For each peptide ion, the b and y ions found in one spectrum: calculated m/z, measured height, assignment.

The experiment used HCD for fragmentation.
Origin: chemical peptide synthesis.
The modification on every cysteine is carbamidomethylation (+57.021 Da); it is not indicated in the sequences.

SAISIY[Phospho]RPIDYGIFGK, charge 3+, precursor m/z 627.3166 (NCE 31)
147.113 6 y1
159.076 13 b2
204.134 13 y2
272.160 4 b3
351.203 17 y3
359.193 2 b4
521.308 3 y5
583.322 1 y10++
684.372 13 y6
704.837 15 y11++
761.379 20 y12++
799.398 5 y7
804.895 100 y13++
861.437 18 y14++
896.955 1 y15++
1009.535 5 y9

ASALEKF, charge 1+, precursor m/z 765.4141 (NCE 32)
159.076 11 b2
230.114 57 b3
294.181 100 y2
343.198 49 b4
423.224 32 y3
472.240 27 b5
607.345 14 y5

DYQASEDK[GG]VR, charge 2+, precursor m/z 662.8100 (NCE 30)
175.119 12 y1
274.187 6 y2
279.098 24 b2
407.156 31 b3
424.217 3 y6++
478.193 13 b4
516.325 13 y3
523.765 8 y8++
565.225 2 b5
605.297 3 y9++
631.352 20 y4
760.395 21 y5
847.427 82 y6
918.464 100 y7
1046.522 21 y8

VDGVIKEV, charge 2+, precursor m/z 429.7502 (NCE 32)
118.086 12 y1
215.103 51 b2
247.129 5 y2
272.124 100 b3
375.224 82 y3
484.277 2 b5
488.308 33 y4
587.376 2 y5
644.398 22 y6
741.414 10 b7
759.425 29 y7

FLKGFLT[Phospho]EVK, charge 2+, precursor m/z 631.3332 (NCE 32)
147.113 64 y1
246.181 100 y2
261.160 50 b2
446.276 38 b4
501.257 33 y8++
593.345 8 b5
706.429 17 b6
873.412 45 y7
1001.507 27 y8

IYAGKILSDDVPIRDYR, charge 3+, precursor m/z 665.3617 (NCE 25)
175.119 21 y1
277.155 28 b2
338.182 100 y2
348.192 18 b3
459.761 75 y7++
517.275 14 y8++
533.308 7 b5
618.304 14 y10++
646.392 11 b6
674.846 35 y11++
731.388 39 y12++
759.476 6 b7
795.436 10 y13++
823.947 26 y14++
828.951 82 b15++
859.465 77 y15++
940.997 14 y16++
1076.562 20 b10

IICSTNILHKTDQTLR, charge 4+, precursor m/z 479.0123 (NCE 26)
175.119 2 y1
227.175 12 b2
371.212 1 y9+++
387.206 2 b3
389.251 2 y3
431.243 6 y7++
480.604 2 y12+++
499.773 22 y8++
509.614 11 y13+++
517.309 6 y4
556.315 21 y9++
562.958 100 y14+++
600.653 12 y15+++
612.857 6 y10++
632.336 4 y5
669.878 11 y11++
689.329 3 b6
720.402 25 y12++
733.384 11 y6
763.918 35 y13++
802.413 1 b7
843.933 15 y14++
861.479 8 y7
998.538 4 y8

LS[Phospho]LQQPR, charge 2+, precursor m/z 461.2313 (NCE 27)
175.119 14 y1
264.648 14 y4++
272.172 69 y2
281.090 16 b2
321.190 7 y5++
400.230 74 y3
528.289 100 y4
641.373 54 y5
808.371 28 y6

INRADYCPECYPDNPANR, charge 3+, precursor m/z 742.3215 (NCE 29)
175.119 3 y1
229.130 1 y4++
289.162 2 y2
360.199 2 y3
384.235 3 b3
392.191 23 y7++
447.200 3 b7++
455.272 2 b4
457.252 16 y4
473.723 6 y8++
495.727 3 b8++
560.248 6 b9++
570.299 10 b5
571.295 31 y5
640.263 6 b10++
666.786 10 y11++
686.322 10 y6
721.795 2 b11++
733.363 18 b6
783.374 100 y7
893.393 50 b7
946.438 21 y8
1056.437 1 y17++
1106.468 18 y9
1119.489 17 b9
1235.511 3 y10
1279.519 9 b10
1332.564 7 y11
1442.583 8 b11

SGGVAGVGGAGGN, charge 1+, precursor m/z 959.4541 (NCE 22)
247.104 3 y3
301.151 3 b4
318.141 3 y4
372.188 5 b5
375.162 6 y5
429.209 15 b6
432.184 100 y6
528.278 72 b7
531.252 24 y7
585.299 24 b8
588.274 82 y8
642.321 16 b9
659.311 51 y9
713.358 56 b10
758.379 4 y10
770.379 18 b11
815.401 10 y11
827.401 23 b12